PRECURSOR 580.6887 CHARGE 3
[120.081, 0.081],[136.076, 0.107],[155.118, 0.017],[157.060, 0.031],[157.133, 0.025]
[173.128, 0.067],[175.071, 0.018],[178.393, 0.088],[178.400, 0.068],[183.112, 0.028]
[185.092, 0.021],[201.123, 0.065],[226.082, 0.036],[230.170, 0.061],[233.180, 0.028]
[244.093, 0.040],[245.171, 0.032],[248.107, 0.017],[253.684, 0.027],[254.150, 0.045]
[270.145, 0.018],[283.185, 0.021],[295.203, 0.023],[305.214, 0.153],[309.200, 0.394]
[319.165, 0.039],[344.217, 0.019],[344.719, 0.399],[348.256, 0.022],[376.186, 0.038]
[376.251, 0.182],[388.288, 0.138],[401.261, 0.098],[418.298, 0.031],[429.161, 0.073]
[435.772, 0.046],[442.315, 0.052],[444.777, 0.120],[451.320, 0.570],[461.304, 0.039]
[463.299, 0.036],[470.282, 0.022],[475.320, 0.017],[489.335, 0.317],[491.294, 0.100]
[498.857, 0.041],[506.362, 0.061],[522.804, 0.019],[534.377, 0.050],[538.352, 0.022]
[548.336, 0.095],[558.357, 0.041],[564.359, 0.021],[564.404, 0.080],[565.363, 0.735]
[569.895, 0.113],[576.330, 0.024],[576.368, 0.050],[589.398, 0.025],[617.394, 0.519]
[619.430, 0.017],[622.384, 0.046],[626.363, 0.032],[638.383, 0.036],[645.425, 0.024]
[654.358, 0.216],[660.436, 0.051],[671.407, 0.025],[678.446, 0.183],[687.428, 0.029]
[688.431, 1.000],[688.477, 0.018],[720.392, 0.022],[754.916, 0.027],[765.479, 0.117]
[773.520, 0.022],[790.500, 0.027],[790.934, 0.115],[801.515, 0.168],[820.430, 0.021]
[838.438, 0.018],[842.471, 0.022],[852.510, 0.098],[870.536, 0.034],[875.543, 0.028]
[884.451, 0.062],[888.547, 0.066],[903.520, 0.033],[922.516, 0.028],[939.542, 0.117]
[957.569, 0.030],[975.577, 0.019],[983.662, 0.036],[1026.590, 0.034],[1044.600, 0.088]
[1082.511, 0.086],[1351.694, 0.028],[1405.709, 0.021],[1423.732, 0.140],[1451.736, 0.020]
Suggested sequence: [+304.2071]-ALQALSSSLNK[+304.2071]
Est. probability: 0.99
PTMs: a TMTpro tag on the N-terminus and a TMTpro tag on K11
Formula: C64[13C]14H136N16[15N]4O23
Theoretical neutral mass: 1739.0438 Da
Mass error: +0.3 ppm
Share of listed intensity explained: 55%
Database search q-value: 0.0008
Organism: Saccharomyces cerevisiae
Fragment assignments: internal SS-H2O = 157.060, internal LS-CO = 173.128, internal SS = 175.071, internal LS-H2O = 183.112, internal LS = 201.123, y(2) 2+ = 283.185, cleaved tag = 305.214, a(1) = 348.256, b(1) = 376.251, y(1) = 451.320, b(2) = 489.335, y(2)-NH3 = 548.336, y(2) = 565.363, a(3) = 589.398, b(3) = 617.394, y(9) 2+ = 626.363, y(3)-H2O = 660.436, b(4)-NH3 = 671.407, y(3) = 678.446, b(4) = 688.431, y(4) = 765.479, a(5) = 773.520, b(5) = 801.515, y(5) = 852.510, b(6)-H2O = 870.536, b(6) = 888.547, y(6)-NH3 = 922.516, y(6) = 939.542, b(7)-H2O = 957.569, b(7) = 975.577, b(8)-H2O = 1044.600

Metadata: Sampled organism(s): Saccharomyces cerevisiae. Proteolytic enzyme: trypsin. Ions fragmented via HCD.